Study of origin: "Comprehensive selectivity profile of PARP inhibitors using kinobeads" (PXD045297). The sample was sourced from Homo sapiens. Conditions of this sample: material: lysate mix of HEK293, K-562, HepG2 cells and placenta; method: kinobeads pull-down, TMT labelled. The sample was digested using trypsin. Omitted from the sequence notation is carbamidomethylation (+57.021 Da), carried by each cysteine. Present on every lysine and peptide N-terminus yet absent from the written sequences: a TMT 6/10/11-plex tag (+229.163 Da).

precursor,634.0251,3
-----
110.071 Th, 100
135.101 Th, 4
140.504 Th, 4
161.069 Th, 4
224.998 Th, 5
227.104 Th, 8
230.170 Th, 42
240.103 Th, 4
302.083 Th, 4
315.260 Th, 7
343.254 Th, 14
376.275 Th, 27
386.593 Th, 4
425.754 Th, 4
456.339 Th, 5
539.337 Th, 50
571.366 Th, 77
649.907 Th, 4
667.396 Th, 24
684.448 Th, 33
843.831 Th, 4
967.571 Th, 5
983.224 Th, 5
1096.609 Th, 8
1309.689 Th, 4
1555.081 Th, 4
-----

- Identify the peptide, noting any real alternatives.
  * ILDLPEGEHQYK - 99%

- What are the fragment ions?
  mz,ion
110.071,imm. H
571.366,b3
539.337,y2
230.170,cleaved tag
684.448,b4
376.275,y1
667.396,y3
343.254,b1
1096.609,b8
227.104,int PE
315.260,a1
456.339,b2
967.571,b7

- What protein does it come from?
  5'-AMP-activated protein kinase subunit beta-1 (PRKAB1, Q9Y478), residues 115 to 126; the same sequence is also encoded elsewhere (other genes: 1).

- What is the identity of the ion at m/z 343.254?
  m/z: 343.254 | Ion: b1 | Description: the first residue (I), charge 1+

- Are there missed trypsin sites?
  None were missed.

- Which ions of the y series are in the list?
  y1, y2 and y3.